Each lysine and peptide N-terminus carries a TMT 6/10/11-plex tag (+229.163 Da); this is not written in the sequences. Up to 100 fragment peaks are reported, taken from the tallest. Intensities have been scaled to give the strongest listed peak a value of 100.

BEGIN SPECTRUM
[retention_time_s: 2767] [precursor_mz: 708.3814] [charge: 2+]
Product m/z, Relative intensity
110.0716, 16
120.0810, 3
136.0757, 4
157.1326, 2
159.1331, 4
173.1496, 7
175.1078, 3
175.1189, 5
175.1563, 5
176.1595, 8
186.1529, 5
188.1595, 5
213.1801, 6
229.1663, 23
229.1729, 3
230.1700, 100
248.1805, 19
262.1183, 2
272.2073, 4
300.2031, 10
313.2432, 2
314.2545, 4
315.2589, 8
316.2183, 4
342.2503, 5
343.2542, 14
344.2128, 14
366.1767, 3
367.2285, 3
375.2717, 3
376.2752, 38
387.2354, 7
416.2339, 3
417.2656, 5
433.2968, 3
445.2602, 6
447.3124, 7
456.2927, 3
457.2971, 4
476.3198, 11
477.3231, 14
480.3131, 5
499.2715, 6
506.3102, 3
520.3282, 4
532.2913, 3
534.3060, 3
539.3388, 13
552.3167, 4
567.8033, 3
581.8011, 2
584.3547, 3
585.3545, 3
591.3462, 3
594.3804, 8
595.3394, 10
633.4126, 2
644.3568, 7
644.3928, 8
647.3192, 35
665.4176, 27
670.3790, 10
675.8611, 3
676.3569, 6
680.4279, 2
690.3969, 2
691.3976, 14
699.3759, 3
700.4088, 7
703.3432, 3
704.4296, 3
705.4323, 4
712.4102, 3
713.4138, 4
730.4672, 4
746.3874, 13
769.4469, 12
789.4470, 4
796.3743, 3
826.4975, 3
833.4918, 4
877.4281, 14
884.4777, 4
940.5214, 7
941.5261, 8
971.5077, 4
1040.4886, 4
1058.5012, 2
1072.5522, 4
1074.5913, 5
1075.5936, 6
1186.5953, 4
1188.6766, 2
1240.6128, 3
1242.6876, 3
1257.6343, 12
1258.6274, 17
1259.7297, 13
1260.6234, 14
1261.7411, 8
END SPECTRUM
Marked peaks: 376.2752 y1; 539.3388 y2; 670.3790 y3; 769.4469 y4; 884.4777 y5; 971.5077 y6; 1072.5522 y7; 344.2128 b1; 445.2602 b2; 532.2913 b3; 647.3192 b4; 746.3874 b5; 877.4281 b6; 1040.4886 b7; 316.2183 a1; 417.2656 a2; 699.3759 prec-18^2; 136.0757 imm Y; 230.1700 intact tag
Leading candidate: NTSDVMYK [0.99]
Molecular formula: C56[13C]8H104N12[15N]2O19S | Precursor error: -3.5 ppm | Intensity explained: 37% | Bond coverage: 7 of 7 | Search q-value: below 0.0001 | Organism: Equus caballus | Observed mass: 1414.748 Da | Stretches of unproven order: none

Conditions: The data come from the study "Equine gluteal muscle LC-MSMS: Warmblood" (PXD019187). The sample analysed here came from Equus caballus. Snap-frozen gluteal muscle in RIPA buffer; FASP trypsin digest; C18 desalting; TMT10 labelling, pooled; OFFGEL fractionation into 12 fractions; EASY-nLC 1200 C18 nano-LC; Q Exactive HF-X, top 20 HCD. Sample details: strain: Warmblood; material: gluteus medius muscle; mixed groups: myofibrillar myopathy and control horses in one TMT10 set; extract: RIPA buffer protein extract, tryptic peptides. The enzyme used for digestion was trypsin.